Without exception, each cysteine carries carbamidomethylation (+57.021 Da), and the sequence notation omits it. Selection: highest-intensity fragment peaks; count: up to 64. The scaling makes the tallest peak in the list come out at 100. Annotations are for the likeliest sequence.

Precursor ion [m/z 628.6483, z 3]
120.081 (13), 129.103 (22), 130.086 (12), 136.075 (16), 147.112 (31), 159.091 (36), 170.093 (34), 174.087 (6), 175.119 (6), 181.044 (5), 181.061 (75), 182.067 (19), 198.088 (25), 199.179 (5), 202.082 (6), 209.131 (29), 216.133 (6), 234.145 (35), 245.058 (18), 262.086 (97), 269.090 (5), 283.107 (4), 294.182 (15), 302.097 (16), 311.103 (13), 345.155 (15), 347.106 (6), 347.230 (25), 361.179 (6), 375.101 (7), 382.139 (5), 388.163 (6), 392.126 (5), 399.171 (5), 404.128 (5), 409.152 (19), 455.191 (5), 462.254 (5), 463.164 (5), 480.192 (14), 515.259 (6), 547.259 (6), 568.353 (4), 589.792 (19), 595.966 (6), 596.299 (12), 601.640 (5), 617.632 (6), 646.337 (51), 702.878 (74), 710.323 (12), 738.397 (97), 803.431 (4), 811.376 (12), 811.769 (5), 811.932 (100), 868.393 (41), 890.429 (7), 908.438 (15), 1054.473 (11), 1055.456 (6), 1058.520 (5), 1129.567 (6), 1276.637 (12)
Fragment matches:
120.081 → F immonium
129.103 → y1-H2O
130.086 → y1-NH3
136.075 → Y immonium
147.112 → y1
198.088 → b2-CH4SO
216.133 → y2-H2O
234.145 → y2
245.058 → b2-NH3
262.086 → b2
345.155 → b3-CH4SO
347.230 → y3
392.126 → b3-NH3
409.152 → b3
462.254 → y4
463.164 → b4-NH3
480.192 → b4
589.792 → y10^2+
646.337 → y11^2+
702.878 → y12^2+
738.397 → y13^2+
811.376 → y7
811.932 → y14^2+
890.429 → y8-H2O
908.438 → y8
Candidate peptides:
* NM[+15.9949]FALLNRPGYEDLSK: confident
Mods: oxidation on M2 | Molecular formula: C83H130N22O26S | Calculated monoisotopic mass: 1882.9247 Da | Explained intensity: 61% | Cleavages seen: 11 of 15 | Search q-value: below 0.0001 | From protein: Glucose-6-phosphate isomerase (pgi, A0A3S6QQ96) | Taxon: Liquorilactobacillus hordei | Measured neutral mass: 1882.923 Da | Order taken from the database: N1-M2, N7-R8, G10-E12

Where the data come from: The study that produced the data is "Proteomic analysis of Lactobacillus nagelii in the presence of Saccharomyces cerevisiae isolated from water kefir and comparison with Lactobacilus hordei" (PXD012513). The sample: organism: Liquorilactobacillus hordei; strain: TMW 1.1822; material: whole culture cells; treatment: none (single culture); time: 10 hour; medium: water kefir medium. Digestion enzyme: trypsin. Fragmentation: HCD; instrument: Q Exactive HF.